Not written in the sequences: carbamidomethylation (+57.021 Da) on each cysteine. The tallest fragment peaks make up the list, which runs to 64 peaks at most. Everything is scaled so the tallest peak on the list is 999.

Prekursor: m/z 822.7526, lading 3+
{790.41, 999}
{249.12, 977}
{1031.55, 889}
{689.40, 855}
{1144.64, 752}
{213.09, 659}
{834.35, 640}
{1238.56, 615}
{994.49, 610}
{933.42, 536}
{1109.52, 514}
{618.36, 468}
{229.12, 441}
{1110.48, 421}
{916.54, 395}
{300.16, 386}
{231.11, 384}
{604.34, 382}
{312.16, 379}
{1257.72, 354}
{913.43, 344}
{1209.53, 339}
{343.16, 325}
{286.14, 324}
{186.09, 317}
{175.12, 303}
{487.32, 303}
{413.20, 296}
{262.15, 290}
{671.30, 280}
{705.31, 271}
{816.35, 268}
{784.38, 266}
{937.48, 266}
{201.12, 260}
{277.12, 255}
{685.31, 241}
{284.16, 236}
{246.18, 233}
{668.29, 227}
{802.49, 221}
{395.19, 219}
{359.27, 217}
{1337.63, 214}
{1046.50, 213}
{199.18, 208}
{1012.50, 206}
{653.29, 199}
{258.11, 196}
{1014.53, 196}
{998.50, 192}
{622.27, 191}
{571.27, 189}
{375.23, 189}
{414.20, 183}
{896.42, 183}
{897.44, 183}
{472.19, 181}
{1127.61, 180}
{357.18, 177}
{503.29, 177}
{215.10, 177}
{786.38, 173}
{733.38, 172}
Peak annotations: 246.18 -> y2 | 359.27 -> y3 | 487.32 -> y4 | 618.36 -> y5 | 689.40 -> y6 | 802.49 -> y7 | 916.54 -> y8 | 1031.55 -> y9 | 1144.64 -> y10 | 1257.72 -> y11 | 277.12 -> b2 | 1209.53 -> b10 | 1014.53 -> y9-17 | 1127.61 -> y10-17 | 671.30 -> b6-18 | 249.12 -> a2 | 312.16 -> PDV internal | 343.16 -> IDN internal | 413.20 -> PDVT internal | 414.20 -> DNLA internal | 705.31 -> PDVTYE internal
Call: EFPDVTYEEVIIDNLAMQLVK
Estimated confidence: 0.99
Could also be: none found
PTMs: none; Formula: C112H176N24O36S; Theoretical neutral mass: 2465.2400 Da; Precursor error: -1.6 ppm; Backbone bonds with an ion: 11 of 20; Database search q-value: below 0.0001; Observed mass: 2465.236 Da; Residues whose order the peaks leave open: E1-F2, P3-V10, V20-K21

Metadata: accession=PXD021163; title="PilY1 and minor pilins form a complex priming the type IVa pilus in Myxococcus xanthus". Sample species: Myxococcus xanthus DK 1622. Digestion protease: trypsin. Instrument = Q Exactive.